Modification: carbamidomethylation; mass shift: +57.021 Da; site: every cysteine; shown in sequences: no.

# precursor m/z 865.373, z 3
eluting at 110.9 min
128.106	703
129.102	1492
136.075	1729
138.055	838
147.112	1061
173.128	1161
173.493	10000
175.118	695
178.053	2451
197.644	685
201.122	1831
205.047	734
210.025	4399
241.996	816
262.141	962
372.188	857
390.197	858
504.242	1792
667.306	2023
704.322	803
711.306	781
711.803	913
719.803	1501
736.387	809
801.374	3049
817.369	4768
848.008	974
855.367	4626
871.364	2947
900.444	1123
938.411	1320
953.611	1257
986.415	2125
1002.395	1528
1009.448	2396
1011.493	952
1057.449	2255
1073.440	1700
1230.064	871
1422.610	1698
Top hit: VTYM(+15.99)VHDFEEGGGVAMGMYNQDK
Confidence: 0.90
Alternatives: none found
Mods: oxidation on M4 | Chemical formula: C111H164N28O38S3 | Share of listed intensity explained: 36% | Bonds covered: 11 of 22 | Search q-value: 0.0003 | Protein's organism: Mus musculus | Measured neutral mass: 2593.097 Da | Order not fixed by the main ion series: V1-T2, Y3-F8, E9-G13, G17-M18
Fragment assignments: 147.112 y1, 262.141 y2, 390.197 y3, 504.242 y4, 667.306 y5, 855.367 y7, 986.415 y8, 1057.449 y9, 201.122 b2, 1009.448 b8, 719.803 b13^2, 129.102 y1-H2O, 372.188 y3-H2O, 173.128 a2, 136.075 imm. Y

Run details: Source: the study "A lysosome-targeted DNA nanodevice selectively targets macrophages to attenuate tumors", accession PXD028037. The material is from Mus musculus. Enzymatic digestion was performed using trypsin. Acquisition details: instrument Orbitrap Fusion Lumos, fragmentation HCD.